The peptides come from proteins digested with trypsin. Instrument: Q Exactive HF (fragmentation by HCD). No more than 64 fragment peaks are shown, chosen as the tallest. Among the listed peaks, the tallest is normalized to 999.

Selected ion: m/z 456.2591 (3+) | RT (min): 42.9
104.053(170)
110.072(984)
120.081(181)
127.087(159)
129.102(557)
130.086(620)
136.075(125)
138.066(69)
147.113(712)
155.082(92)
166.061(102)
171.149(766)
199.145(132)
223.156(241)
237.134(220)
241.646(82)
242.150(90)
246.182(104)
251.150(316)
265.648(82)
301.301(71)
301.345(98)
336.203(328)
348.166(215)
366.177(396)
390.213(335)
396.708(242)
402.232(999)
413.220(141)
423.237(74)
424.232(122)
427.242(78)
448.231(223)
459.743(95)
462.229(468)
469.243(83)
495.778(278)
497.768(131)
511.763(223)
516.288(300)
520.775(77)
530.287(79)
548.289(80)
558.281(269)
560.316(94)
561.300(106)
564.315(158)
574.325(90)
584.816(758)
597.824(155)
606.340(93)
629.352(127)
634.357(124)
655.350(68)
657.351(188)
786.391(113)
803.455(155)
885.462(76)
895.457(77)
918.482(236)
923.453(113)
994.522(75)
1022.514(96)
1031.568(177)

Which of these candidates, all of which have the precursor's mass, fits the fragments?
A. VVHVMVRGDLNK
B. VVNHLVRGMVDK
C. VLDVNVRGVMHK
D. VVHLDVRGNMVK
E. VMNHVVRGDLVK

Answer: D, VVHLDVRGNMVK.

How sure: high
Fragment annotation:
y7++	402.232
H immonium	110.072
a2	171.149
y10++	584.816
y1	147.113
y1-NH3	130.086
y1-H2O	129.102
HLD internal	366.177
y10+++	390.213
b3	336.203
HL internal	251.150
y9++	516.288
b9++	495.778
HL-CO internal	223.156
y8	918.482
VH internal	237.134
y9	1031.568
M immonium	104.053
b5	564.315
y7	803.455
b2	199.145
y11++	634.357
b10++	561.300
y2	246.182
y8++	459.743
y5	548.289
VRGN internal	427.242
y11+++	423.237